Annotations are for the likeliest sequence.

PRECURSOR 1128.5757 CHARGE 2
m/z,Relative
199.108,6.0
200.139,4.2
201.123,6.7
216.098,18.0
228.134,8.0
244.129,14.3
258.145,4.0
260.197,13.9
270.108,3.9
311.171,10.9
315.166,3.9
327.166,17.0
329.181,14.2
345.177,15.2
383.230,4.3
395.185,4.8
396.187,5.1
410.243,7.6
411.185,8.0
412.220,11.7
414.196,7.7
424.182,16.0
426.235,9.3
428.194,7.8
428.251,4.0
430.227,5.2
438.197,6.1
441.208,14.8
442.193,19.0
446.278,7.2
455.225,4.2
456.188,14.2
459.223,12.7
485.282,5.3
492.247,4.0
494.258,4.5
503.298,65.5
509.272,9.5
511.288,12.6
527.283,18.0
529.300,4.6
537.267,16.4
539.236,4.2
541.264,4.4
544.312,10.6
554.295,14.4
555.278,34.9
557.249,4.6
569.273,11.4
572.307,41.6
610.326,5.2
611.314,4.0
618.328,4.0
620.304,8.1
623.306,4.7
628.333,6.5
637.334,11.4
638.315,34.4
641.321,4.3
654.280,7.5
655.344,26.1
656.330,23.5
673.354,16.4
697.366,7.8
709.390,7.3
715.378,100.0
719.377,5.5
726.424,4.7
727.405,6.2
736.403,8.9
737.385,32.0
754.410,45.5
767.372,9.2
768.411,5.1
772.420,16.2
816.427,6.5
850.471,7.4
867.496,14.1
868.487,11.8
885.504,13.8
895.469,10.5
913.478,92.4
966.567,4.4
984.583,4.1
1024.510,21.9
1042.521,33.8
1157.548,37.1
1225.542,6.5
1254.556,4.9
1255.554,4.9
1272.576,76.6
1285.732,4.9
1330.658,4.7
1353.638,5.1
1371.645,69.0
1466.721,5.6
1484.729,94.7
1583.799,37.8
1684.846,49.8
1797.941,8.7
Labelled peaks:
  715.378 y6
  1484.729 y13
  913.478 y8
  1272.576 y11
  1371.645 y12
  503.298 y4
  1684.846 y15
  754.410 b8-H2O
  572.307 b6
  1583.799 y14
  1157.548 y10
  555.278 b6-NH3
  1042.521 y9
  655.344 b7-H2O
  656.330 b7-NH3
  1024.510 y9-H2O
  442.193 b5-NH3
  216.098 internal-TN
  327.166 b4-H2O
  673.354 b7
  772.420 b8
  345.177 b4
  441.208 b5-H2O
  554.295 b6-H2O
  244.129 b3
  456.188 internal-PDGW
  329.181 internal-TNL
  867.496 b9-H2O
  260.197 y2
  885.504 b9
  459.223 b5
  868.487 b9-NH3
  569.273 internal-PDGWI
  311.171 internal-TNL-H2O
  544.312 a6
  895.469 y8-H2O
  1797.941 y16
  228.134 internal-NL
  411.185 internal-PTPD
  697.366 y6-H2O
  446.278 y3
  201.123 internal-VT
  816.427 y7
  199.108 internal-PT
  1466.721 y13-H2O
  430.227 internal-TNLT
  1353.638 y12-H2O
  1255.554 y11-NH3
  1254.556 y11-H2O
  966.567 b10-H2O
  200.139 internal-NL-CO
  984.583 b10
  258.145 internal-GVT
  618.328 y5
  428.251 internal-VTNL
  270.108 internal-PDG
  315.166 internal-VTN
Sequences that fit:
1. SGVTNLTVLVDDEPTPDGWIK (99%)
Mods: none | Chemical formula: C100H158N24O35 | Calculated monoisotopic mass: 2255.1321 Da | Precursor mass error: +2.1 ppm | Intensity explained: 78% | Bonds covered: 17 of 20 | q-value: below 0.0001 | Protein: MABP domain-containing protein (FRAAL0413, Q0RTL0) | Position in protein: 2-22 | Organism: Frankia alni | Neutral mass: 2255.137 Da | Order not shown by the fragments: S1-V3, I20-K21

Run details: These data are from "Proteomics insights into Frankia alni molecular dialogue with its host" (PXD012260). In terms of species, the sample is from Frankia alni ACN14a. For digestion, trypsin was used. Analysis was carried out on Q Exactive.